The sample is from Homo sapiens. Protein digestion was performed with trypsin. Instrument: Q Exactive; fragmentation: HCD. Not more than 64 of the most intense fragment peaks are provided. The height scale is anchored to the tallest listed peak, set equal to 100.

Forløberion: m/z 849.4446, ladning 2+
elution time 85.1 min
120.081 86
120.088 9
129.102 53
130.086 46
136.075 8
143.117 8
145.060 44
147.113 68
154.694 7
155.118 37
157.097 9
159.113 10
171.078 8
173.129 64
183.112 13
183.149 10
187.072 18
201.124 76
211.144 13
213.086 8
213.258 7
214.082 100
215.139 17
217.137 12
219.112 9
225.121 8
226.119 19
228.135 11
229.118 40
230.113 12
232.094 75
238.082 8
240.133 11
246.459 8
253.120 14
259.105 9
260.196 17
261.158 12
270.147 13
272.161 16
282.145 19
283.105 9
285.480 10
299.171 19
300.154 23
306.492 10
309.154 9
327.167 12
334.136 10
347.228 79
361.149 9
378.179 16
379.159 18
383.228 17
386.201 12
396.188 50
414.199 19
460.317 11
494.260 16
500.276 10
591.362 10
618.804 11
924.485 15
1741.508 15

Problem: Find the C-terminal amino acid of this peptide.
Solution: Lysine (K)

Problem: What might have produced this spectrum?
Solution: SGSLSLTQFADMISLK (0.99)

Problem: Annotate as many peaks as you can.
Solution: y1 = 147.113, y2 = 260.196, y3 = 347.228, y4 = 460.317, y5 = 591.362, y8 = 924.485, b2 = 145.060, b3 = 232.094, y1-18 = 129.102, y1-17 = 130.086, b3-18 = 214.082, b4-18 = 327.167, b5-18 = 414.199, internal-SL-28 = 173.129, internal-SL-18 = 183.112, internal-AD = 187.072, internal-SL = 201.124, internal-LT = 215.139, internal-FA = 219.112, internal-TQ = 230.113, Imm-F = 120.081

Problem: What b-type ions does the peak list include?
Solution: b2 and b3.